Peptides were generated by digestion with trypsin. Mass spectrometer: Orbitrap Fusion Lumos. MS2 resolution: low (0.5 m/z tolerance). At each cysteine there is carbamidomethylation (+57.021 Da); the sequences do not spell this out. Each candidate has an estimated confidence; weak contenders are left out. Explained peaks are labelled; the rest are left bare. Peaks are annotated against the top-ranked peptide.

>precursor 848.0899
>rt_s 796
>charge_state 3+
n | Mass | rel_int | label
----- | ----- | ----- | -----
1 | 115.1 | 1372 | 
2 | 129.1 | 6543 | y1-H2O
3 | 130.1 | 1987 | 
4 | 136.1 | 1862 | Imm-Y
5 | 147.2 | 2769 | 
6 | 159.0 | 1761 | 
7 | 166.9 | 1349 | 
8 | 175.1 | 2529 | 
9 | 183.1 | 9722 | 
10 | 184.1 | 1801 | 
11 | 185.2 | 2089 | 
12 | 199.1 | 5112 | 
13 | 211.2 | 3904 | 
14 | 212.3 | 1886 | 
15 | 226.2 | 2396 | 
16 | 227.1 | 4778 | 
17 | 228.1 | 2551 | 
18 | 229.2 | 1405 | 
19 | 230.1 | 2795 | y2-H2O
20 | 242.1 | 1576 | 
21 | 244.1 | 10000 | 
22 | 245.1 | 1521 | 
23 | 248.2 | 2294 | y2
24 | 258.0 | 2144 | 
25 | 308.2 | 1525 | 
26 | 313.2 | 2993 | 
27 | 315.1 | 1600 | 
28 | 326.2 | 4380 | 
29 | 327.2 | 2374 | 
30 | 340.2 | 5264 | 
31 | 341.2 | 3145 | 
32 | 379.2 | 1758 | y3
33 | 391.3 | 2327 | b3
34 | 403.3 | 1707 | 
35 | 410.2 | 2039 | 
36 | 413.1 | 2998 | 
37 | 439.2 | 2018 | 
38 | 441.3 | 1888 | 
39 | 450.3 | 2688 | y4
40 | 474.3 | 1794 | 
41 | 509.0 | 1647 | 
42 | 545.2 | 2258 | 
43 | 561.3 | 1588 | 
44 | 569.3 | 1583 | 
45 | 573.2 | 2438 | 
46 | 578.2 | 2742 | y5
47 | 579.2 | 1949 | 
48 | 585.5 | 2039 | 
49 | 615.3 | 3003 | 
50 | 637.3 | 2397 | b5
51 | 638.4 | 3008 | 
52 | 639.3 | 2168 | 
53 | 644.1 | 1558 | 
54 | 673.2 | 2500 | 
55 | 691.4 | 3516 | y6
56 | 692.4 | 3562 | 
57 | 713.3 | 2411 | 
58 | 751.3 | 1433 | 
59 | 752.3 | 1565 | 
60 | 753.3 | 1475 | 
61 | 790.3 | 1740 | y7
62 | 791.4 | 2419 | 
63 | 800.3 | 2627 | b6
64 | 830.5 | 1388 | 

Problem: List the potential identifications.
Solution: KVYMDYNATTPLEPEVIQAMTK 0.99